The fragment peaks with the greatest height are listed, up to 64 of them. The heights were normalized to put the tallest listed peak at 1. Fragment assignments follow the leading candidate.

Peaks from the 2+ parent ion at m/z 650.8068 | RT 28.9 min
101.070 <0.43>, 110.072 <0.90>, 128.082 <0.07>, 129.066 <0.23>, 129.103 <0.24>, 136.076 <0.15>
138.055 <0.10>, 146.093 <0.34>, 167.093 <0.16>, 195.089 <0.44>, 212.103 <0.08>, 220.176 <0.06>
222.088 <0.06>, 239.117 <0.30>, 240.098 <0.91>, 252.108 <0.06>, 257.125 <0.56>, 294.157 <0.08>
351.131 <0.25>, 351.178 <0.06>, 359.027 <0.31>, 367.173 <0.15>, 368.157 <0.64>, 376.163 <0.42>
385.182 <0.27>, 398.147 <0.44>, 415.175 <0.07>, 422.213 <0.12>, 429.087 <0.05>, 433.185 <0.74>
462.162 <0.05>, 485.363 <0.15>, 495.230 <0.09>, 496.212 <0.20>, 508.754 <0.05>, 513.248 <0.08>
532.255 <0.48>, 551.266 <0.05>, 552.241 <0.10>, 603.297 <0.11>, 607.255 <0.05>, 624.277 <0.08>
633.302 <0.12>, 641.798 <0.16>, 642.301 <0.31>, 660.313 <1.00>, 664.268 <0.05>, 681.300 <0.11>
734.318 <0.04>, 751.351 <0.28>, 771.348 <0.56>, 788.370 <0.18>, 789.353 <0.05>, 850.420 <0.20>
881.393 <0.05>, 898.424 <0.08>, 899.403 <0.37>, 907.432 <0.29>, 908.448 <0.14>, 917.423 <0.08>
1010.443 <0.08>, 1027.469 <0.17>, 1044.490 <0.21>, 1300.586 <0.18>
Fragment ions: 376.16 = y(3) +HGY, 433.19 = y(4) +G, 532.26 = y(5) +V, 603.30 = y(6) +A, 660.31 = y(7) +G, 788.37 = y(8) +Q, 1044.49 = y(10) +QQ, 257.13 = b(2) +QQ, 385.18 = b(3) +Q, 513.25 = b(4) +Q, 415.18 = y(4)-H2O, 771.35 = y(8)-NH3, 899.40 = y(9)-NH3, 1027.47 = y(10)-NH3, 239.12 = b(2)-H2O, 240.10 = b(2)-NH3, 367.17 = b(3)-H2O, 368.16 = b(3)-NH3, 495.23 = b(4)-H2O, 496.21 = b(4)-NH3, 624.28 = b(5)-NH3, 681.30 = b(6)-NH3, 751.35 = b(7)-H2O, 850.42 = b(8)-H2O, 907.43 = b(9)-H2O, 551.27 = b(11)-H2O(2+), 101.07 = a(1), 641.80 = parent-H2O(2+), 642.30 = parent-NH3(2+), 129.07 = int. GA, 167.09 = int. GH-CO, 195.09 = int. GH, 252.11 = int. GHG, 294.16 = int. VGH, 351.18 = int. VGHG, 110.07 = immonium H, 136.08 = immonium Y
Candidate sequences:
1. QQQQQGAVGHGY (confidence 0.99)
Chemical formula: C54H81N19O19
Error: +2.6 ppm
Backbone bonds with an ion: 8 of 11
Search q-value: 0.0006
Protein match: Angiomotin-like protein 1 (AMOTL1, Q8IY63)
Location: 207-218
Order not shown by the fragments: H10-Y12

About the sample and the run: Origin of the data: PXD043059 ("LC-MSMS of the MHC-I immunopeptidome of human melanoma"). Origin (species): Homo sapiens. Sample conditions: extract: MHC class I immunoprecipitated peptides. The experiment did not involve protease digestion of the sample. Note that the instrument was orbitrap.